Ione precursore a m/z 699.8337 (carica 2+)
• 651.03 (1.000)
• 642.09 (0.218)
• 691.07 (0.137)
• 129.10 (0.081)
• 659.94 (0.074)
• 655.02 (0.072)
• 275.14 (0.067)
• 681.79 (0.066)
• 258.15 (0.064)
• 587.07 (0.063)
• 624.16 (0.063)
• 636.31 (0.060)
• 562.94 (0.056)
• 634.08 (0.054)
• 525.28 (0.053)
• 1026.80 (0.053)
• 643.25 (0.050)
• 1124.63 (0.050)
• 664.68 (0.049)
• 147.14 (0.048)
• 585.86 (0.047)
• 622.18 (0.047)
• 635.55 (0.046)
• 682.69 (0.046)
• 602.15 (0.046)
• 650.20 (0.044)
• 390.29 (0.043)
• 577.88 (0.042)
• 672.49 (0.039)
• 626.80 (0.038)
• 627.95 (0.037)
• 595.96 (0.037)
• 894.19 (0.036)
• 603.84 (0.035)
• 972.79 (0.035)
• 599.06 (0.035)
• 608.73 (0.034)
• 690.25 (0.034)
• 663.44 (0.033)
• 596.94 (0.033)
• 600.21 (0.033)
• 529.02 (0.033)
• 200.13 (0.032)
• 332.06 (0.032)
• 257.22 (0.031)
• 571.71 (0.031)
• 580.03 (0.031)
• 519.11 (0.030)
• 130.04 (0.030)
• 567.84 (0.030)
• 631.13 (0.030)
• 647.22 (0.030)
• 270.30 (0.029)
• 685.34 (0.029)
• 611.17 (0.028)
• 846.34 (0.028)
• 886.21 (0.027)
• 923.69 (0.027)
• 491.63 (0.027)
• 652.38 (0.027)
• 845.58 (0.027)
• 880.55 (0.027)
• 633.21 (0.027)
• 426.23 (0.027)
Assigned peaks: none made
Call: not identified

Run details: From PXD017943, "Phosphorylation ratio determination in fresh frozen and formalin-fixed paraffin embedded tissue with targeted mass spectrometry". In terms of species, the sample is from Homo sapiens. Sample details: material: fresh frozen brain tissue; clinical group: normal brain. These spectra were measured on Orbitrap Fusion Lumos. Fragment tolerance: 0.5 m/z.